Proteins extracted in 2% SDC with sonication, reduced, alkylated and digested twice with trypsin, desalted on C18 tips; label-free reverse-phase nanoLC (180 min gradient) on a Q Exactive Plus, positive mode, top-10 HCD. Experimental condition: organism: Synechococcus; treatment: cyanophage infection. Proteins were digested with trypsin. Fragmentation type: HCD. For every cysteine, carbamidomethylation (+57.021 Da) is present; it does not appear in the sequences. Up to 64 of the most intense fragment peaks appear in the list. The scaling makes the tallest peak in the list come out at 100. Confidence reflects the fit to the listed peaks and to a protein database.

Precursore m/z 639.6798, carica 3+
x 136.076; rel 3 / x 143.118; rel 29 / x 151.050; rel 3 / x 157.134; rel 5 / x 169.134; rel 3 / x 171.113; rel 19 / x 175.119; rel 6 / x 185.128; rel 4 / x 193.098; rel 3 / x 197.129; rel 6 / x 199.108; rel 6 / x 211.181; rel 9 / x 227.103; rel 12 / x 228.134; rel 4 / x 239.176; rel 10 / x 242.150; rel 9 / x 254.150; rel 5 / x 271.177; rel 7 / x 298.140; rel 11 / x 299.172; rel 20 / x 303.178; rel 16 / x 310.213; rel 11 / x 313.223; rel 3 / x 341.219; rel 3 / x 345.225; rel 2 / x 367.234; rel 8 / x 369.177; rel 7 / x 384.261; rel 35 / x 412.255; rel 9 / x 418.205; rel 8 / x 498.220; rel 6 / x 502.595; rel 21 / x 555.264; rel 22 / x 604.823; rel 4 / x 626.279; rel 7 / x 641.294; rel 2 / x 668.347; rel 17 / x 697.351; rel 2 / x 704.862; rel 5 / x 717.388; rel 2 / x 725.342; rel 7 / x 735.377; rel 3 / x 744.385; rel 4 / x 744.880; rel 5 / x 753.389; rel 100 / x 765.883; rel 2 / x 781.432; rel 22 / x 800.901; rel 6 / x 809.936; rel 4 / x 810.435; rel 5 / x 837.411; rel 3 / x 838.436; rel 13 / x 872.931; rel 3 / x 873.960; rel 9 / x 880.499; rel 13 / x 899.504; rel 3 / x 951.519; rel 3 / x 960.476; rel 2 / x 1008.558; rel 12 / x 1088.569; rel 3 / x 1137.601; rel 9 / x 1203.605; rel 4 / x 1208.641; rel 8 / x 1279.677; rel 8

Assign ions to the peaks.
175.119 = y1 +R; 303.178 = y3 +GA; 418.205 = y4 +D; 555.264 = y5 +H; 668.347 = y6 +I; 781.432 = y7 +L; 880.499 = y8 +V; 1008.558 = y9 +Q; 1137.601 = y10 +E; 1208.641 = y11 +A; 604.823 = y11++; 1279.677 = y12 +A; 704.862 = y13++ +E; 753.389 = y14++ +P; 809.936 = y15++ +L; 838.436 = y16++ +G; 873.960 = y17++ +A; 171.113 = b2 +GL; 242.150 = b3 +A; 299.172 = b4 +G; 412.255 = b5 +L; 744.385 = y14-H2O++; 744.880 = y14-NH3++; 143.118 = a2; 271.177 = a4; 384.261 = a5; 157.134 = internal LA-CO; 185.128 = internal LA; 199.108 = internal PE-CO; 227.103 = internal PE; 228.134 = internal QV; 298.140 = internal PEA; 341.219 = internal QVL; 369.177 = internal PEAA; 498.220 = internal PEAAE; 626.279 = internal PEAAEQ; 810.435 = y15++ 13C

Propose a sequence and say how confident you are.
GLAGLPEAAEQVLIHDGAR
Match confidence: confident
Competing matches: n/a